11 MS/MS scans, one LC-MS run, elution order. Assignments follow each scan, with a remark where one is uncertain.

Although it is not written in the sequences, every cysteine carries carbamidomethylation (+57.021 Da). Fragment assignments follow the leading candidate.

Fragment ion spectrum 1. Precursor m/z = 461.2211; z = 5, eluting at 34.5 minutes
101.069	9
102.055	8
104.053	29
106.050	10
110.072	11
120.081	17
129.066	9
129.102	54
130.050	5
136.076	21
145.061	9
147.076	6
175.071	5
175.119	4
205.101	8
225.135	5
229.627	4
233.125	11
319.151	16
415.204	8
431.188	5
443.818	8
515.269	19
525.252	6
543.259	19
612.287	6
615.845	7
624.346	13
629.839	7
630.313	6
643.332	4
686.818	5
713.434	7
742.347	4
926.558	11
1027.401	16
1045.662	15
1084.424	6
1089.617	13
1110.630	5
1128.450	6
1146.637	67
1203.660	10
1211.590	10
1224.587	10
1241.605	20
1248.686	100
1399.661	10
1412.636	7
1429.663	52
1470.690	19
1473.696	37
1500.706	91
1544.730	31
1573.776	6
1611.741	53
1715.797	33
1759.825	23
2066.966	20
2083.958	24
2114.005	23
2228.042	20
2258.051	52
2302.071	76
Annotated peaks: -
Assignment: no peptide assigned

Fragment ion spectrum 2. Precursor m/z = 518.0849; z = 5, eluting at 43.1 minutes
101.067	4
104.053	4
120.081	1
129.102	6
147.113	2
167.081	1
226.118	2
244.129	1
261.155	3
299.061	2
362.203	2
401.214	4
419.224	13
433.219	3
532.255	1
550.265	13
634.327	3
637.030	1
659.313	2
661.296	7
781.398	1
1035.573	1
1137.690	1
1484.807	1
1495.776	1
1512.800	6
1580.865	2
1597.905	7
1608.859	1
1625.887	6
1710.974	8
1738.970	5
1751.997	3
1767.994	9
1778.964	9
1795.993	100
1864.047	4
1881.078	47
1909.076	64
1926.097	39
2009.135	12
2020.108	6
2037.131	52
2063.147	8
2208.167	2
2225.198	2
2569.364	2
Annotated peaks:
- imm. M, 104.053
- imm. F, 120.081
- y1-H2O, 129.102
- y1, 147.113
- y2-NH3, 244.129
- y2, 261.155
- y3, 362.203
- y4-H2O, 401.214
- y4, 419.224
- b3, 433.219
- y5-H2O, 532.255
- y5, 550.265
- b16^3, 637.030
- b5, 659.313
- y6-NH3, 661.296
- a12, 1484.807
- b12-NH3, 1495.776
- b12, 1512.800
- b13-NH3, 1608.859
- b13, 1625.887
- a14, 1710.974
- b14, 1738.970
- a15, 1767.994
- b15-NH3, 1778.964
- b15, 1795.993
- a16, 1881.078
- b16, 1909.076
- a17, 2009.135
- b17-NH3, 2020.108
- b17, 2037.131
- b19-NH3, 2208.167
- b19, 2225.198
Assignment: RFEPEKLREGRNIIGLQMGTNK (prob. 99%)

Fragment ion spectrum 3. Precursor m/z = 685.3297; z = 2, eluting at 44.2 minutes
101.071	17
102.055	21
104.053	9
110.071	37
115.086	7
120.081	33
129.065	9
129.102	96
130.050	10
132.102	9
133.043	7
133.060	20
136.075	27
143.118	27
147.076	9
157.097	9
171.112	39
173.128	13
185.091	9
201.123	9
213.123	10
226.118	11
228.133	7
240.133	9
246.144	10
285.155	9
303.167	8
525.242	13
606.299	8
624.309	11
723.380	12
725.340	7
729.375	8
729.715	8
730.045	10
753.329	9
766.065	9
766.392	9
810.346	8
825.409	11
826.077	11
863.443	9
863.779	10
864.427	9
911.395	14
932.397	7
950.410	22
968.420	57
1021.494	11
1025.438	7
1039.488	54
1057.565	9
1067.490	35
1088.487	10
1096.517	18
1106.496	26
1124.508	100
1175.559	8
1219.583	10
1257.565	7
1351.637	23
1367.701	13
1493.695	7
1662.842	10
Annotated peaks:
- imm. M, 104.053
- imm. F, 120.081
- y2, 133.060
- a2, 147.076
- y3-H2O, 228.133
- y3, 246.144
- y4-H2O, 285.155
- y4, 303.167
- b11-H2O^2, 525.242
- a7, 725.340
- b7, 753.329
- b8, 810.346
- b9, 911.395
- b10-H2O, 950.410
- b10, 968.420
- a11, 1039.488
- b11, 1067.490
- a12, 1096.517
- b12-H2O, 1106.496
- b12, 1124.508
- b13-H2O, 1219.583
Assignment: SSFRGSMGTGVGLGG (prob. 99%)

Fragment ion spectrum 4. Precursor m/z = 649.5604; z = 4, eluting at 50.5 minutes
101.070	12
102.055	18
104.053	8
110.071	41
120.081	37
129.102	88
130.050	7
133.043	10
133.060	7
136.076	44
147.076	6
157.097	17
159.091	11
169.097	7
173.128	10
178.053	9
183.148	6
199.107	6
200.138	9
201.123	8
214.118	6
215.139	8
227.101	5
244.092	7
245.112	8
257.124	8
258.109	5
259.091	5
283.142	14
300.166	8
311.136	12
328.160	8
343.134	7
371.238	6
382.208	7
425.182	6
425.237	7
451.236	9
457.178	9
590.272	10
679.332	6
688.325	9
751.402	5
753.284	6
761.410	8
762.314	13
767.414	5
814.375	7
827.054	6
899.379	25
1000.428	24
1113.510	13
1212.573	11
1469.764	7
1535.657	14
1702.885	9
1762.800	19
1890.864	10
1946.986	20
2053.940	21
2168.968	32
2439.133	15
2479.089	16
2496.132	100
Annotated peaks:
- imm. Q, 101.070
- imm. E, 102.055
- imm. H, 110.071
- a2, 129.102
- y1-H2O, 130.050
- imm. C(cam), 133.043
- imm. Y, 136.076
- b2, 157.097
- int. AK, 200.138
- b3, 214.118
- int. IT, 215.139
- int. DQ, 244.092
- y2-H2O, 258.109
- y2-NH3, 259.091
- a4, 300.166
- b4-NH3, 311.136
- b4, 328.160
- y5, 590.272
- y12-H2O^2, 679.332
- y12^2, 688.325
- y7, 762.314
- y8, 899.379
- y9, 1000.428
- y10, 1113.510
- y11, 1212.573
- y13, 1535.657
- y15, 1762.800
- y16, 1890.864
- y17, 2053.940
- y18, 2168.968
- y21, 2439.133
- y22-NH3, 2479.089
- y22, 2496.132
Assignment: VGGNVDYKNICYVITHGDAKDQE (prob. 99%)

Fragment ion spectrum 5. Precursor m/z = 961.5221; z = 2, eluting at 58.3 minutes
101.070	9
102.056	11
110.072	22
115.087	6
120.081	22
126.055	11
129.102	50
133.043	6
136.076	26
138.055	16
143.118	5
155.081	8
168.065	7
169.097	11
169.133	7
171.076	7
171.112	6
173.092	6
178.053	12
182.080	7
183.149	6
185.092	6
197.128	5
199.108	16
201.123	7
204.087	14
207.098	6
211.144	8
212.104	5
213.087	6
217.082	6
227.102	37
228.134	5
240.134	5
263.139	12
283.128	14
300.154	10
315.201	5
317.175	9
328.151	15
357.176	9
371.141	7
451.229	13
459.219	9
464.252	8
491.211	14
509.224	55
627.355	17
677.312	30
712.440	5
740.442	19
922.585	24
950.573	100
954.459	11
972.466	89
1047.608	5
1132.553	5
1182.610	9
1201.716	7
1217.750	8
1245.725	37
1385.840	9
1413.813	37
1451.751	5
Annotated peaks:
- imm. Q, 101.070
- imm. E, 102.056
- imm. Y, 136.076
- int. GI-CO, 143.118
- b2-H2O, 155.081
- int. PA, 169.097
- int. GI, 171.112
- b2, 173.092
- y1, 182.080
- int. IP-CO, 183.149
- int. PT, 199.108
- int. IP, 211.144
- b3-H2O, 212.104
- int. PE, 227.102
- y2, 283.128
- int. PET, 328.151
- int. PPTPA, 464.252
- y4-H2O, 491.211
- y4, 509.224
- b6, 627.355
- y6, 677.312
- a7, 712.440
- b7, 740.442
- a9, 922.585
- b9, 950.573
- y9-H2O, 954.459
- y9, 972.466
- y11, 1182.610
- b12, 1245.725
- b14, 1413.813
Assignment: TAGIQRIPLPPTPAPETY (prob. 90%)

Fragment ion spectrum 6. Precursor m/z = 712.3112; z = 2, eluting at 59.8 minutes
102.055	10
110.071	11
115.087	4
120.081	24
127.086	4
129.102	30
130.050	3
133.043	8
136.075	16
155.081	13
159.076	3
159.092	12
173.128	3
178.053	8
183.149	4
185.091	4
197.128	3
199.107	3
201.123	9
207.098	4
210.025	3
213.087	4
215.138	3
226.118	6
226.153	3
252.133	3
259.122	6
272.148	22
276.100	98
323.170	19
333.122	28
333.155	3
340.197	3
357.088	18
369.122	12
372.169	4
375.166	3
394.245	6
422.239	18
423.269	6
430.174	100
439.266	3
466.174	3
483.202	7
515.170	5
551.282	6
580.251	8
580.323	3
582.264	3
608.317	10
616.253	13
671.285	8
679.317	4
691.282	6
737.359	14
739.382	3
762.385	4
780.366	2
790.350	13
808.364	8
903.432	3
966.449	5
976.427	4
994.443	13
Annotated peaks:
- a1, 102.055
- int. PG-CO, 127.086
- imm. C(cam), 133.043
- int. PG, 155.081
- imm. W, 159.092
- a2, 199.107
- int. PQ, 226.118
- int. PGP, 252.133
- y2, 276.100
- int. PPQ, 323.170
- y3, 333.122
- b3-H2O, 369.122
- int. PPQV, 422.239
- y4, 430.174
- b4-H2O, 466.174
- int. CPPQ, 483.202
- int. PCPPQ, 580.251
- int. PPQVW, 608.317
- y5, 616.253
- int. PCPPQV, 679.317
- b6-H2O, 691.282
- a7, 780.366
- b7-H2O, 790.350
- b7, 808.364
- a8, 966.449
- b8-H2O, 976.427
- b8, 994.443
Assignment: EPCPPQVWPGPC (prob. 90%)

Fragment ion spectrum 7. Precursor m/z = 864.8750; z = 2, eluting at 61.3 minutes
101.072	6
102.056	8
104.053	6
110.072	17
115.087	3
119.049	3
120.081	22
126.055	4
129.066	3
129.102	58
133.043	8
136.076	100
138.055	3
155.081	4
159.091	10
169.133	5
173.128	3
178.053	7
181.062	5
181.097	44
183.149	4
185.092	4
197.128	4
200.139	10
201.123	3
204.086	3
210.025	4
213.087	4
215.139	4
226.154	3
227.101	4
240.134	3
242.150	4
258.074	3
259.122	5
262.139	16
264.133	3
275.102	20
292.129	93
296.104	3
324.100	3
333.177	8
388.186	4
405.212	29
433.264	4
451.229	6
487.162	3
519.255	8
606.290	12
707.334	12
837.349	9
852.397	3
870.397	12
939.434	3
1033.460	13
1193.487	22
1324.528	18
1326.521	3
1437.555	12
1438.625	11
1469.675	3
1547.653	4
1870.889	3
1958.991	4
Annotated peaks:
- imm. Q, 101.072
- imm. M, 104.053
- imm. C(cam), 133.043
- imm. Y, 136.076
- imm. W, 159.091
- int. AK, 200.139
- int. QL, 242.150
- y2, 262.139
- a2, 264.133
- b2-NH3, 275.102
- b2, 292.129
- int. CY-CO, 296.104
- int. CY, 324.100
- y3, 333.177
- b3-NH3, 388.186
- b3, 405.212
- int. CYY, 487.162
- y4, 519.255
- y5, 606.290
- y6, 707.334
- y7, 870.397
- y8, 1033.460
- y9, 1193.487
- y10, 1324.528
- y12-H2O, 1547.653
Assignment: YQLMCYYTSWAKD (prob. 99%)

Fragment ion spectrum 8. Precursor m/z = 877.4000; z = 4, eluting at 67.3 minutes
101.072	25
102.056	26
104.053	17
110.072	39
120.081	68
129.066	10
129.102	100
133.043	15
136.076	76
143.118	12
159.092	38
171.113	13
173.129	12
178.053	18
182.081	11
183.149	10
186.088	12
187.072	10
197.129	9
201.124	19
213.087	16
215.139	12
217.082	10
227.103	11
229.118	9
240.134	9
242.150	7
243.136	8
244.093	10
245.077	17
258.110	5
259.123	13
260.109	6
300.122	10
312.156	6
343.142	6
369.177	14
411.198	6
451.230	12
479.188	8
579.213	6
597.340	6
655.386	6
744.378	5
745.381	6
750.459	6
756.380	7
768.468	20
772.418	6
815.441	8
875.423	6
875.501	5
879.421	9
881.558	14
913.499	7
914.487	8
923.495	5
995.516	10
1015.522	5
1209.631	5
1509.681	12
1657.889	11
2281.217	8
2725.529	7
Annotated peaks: -
Assignment: no reliable match

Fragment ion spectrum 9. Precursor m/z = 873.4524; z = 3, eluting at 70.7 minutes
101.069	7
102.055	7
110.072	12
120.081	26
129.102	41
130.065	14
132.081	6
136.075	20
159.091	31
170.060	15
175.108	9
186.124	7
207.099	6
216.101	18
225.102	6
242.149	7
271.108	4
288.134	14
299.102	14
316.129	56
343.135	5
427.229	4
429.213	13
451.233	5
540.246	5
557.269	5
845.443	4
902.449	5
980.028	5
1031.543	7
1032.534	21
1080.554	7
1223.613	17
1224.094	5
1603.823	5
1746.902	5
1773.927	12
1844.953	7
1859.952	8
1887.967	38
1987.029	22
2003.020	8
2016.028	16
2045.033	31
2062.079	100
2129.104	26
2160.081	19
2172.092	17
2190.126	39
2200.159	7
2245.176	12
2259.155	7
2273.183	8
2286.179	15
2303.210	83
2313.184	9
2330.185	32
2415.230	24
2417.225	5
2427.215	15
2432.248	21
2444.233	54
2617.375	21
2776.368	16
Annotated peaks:
- imm. E, 102.055
- imm. F, 120.081
- imm. W, 159.091
- y2, 175.108
- int. IQ, 242.149
- a2, 288.134
- b2, 316.129
- b3, 429.213
- b4-NH3, 540.246
- b4, 557.269
- y19^2, 1031.543
- b18^2, 1080.554
- y19-NH3, 2045.033
- y19, 2062.079
- b18, 2160.081
- y20, 2190.126
- a19, 2245.176
- b19, 2273.183
- y21-NH3, 2286.179
- y21, 2303.210
- b20, 2330.185
- y22-NH3, 2415.230
- b21-NH3, 2427.215
- y22, 2432.248
- b21, 2444.233
Assignment: WEIQPATFRCVLGRMSVQLGNVG (prob. 90%)

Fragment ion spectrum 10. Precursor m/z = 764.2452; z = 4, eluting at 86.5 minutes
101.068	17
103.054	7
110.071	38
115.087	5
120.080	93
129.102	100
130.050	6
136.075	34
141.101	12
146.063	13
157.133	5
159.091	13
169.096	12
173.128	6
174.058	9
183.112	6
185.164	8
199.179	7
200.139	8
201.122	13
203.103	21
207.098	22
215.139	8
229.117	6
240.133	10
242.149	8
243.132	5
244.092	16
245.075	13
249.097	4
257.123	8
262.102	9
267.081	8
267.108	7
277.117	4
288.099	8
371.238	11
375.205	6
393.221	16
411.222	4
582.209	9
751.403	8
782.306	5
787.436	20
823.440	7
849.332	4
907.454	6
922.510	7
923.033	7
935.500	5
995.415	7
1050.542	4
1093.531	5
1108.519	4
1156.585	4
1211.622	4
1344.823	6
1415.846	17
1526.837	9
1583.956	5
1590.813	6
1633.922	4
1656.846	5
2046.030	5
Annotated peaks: -
Assignment: unidentified

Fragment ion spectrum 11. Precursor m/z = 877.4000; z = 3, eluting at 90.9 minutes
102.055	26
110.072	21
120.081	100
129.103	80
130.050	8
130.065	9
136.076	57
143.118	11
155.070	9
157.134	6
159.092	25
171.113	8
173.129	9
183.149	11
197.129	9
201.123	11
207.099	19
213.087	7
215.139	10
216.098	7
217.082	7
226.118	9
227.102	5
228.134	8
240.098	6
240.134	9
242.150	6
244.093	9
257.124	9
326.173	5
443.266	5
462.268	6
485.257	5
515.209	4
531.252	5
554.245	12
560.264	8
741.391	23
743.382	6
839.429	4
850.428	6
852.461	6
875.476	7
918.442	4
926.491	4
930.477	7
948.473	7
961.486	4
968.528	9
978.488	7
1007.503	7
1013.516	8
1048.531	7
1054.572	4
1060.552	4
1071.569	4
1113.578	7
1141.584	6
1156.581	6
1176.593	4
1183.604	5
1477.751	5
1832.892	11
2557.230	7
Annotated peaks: -
Assignment: not identified

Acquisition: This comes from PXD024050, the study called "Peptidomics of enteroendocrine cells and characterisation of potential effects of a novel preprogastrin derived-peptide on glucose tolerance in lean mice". The specimen is from Mus musculus. Digestion: none; peptides measured without protease treatment. Acquired on Q Exactive.